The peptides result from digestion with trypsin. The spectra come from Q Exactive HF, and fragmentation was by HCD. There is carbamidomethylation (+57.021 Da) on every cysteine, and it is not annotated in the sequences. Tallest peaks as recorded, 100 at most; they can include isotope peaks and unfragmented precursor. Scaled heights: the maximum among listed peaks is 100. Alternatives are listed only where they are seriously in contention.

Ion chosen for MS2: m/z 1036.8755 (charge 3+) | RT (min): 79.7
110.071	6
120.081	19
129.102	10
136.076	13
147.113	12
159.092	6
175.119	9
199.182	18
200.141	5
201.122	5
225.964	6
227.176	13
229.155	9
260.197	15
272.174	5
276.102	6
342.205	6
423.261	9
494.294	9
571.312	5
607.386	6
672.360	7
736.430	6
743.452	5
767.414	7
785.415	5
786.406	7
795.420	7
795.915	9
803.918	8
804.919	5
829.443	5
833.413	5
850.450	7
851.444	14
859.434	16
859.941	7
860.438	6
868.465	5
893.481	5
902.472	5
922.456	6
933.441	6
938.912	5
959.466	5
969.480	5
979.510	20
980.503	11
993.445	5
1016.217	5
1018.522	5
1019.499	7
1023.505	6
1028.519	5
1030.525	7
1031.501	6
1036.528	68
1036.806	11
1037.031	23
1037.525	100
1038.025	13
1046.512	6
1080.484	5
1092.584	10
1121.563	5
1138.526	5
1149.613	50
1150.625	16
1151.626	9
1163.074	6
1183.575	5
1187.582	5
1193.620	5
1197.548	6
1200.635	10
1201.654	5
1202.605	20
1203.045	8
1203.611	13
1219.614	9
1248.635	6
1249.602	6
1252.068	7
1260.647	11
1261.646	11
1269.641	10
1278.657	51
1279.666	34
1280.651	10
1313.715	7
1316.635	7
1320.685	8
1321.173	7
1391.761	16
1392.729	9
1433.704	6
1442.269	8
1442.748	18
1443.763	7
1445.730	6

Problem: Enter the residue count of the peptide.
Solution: Number of residues: 27.

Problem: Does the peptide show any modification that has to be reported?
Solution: Yes, record oxidation on M14.

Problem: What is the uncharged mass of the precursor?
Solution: Neutral mass = 3 × (m/z − 1.00728) = 3107.605 Da.

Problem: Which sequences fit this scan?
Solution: LLDQTTLTKADLEM(ox)QIEGLQDELAYLK [high, 99%]

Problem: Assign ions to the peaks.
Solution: 1278.66 is y11; 1149.61 is y10; 1279.67 is y11 iso1; 979.51 is y8; 1442.75 is b13; 199.18 is a2; 859.43 is b15 2+; 1391.76 is y12; 1150.63 is y10 iso1; 260.20 is y2; 851.44 is y7; 227.18 is b2; 136.08 is immonium Y; 147.11 is y1; 1260.65 is y11-H2O; 1261.65 is y11-H2O iso1; 1092.58 is y9; 129.10 is y1-H2O; 1269.64 is y22 2+; 1200.64 is b11; 1151.63 is y10 iso2; 494.29 is y4; 795.92 is b14 2+ iso1; 423.26 is y3; 1313.72 is b12; 859.94 is b15 2+ iso1; 795.42 is b14 2+; 1443.76 is b13 iso1; 672.36 is b6; 786.41 is b14-H2O 2+; 607.39 is y5; 342.21 is b3; 276.10 is int. M(ox)Q; 860.44 is b15 2+ iso2; 736.43 is y6; 868.47 is b8-H2O; 200.14 is int. KA; 571.31 is b5

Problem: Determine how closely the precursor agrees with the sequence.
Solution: From the calculated m/z, 1036.8722, an error of +3.2 ppm follows.

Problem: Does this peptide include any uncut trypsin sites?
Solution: 1 altogether: after K9.